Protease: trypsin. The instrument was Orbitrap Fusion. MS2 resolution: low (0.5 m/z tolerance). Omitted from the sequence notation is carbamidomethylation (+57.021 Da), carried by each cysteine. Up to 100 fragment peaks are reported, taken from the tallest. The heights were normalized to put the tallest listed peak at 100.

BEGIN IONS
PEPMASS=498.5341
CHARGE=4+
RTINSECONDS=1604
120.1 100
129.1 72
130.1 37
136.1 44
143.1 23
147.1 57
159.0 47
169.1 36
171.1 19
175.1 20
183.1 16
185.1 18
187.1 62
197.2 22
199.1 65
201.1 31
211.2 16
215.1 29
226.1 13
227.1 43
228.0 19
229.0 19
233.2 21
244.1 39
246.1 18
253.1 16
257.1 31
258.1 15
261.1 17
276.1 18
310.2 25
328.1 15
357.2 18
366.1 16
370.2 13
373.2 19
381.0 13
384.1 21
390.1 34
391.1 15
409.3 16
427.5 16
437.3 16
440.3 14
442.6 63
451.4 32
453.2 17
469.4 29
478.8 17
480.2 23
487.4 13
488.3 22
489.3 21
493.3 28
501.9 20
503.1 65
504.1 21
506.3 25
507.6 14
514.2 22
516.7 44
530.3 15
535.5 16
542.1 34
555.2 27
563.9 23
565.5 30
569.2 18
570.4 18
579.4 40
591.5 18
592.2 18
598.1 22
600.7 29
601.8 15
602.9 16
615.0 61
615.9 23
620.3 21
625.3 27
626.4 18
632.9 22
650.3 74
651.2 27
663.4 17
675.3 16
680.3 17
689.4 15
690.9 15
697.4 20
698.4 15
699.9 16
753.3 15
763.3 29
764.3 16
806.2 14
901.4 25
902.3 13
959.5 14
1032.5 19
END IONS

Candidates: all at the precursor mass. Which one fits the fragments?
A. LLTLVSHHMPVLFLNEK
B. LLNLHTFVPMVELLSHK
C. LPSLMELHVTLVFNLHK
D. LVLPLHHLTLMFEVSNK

Choice A, LLTLVSHHMPVLFLNEK. Count the b and y ions that match: 19 for A, 10 for B, 11 for C and 8 for D.

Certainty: 0.99
Annotated peaks: immonium F 120.1 | y1-H2O 129.1 | y1 147.1 | a2 199.1 | b2 227.1 | y2 276.1 | b3-H2O 310.2 | b3 328.1 | y3 390.1 | b8(2+) 451.4 | y8(2+) 480.2 | y4 503.1 | y4 isotope 504.1 | b9(2+) 516.7 | b10(2+) 565.5 | b11(2+) 615.0 | y5 650.3 | y5 isotope 651.2 | y6 763.3 | b8 901.4 | b8 isotope 902.3 | y8 959.5 | b9 1032.5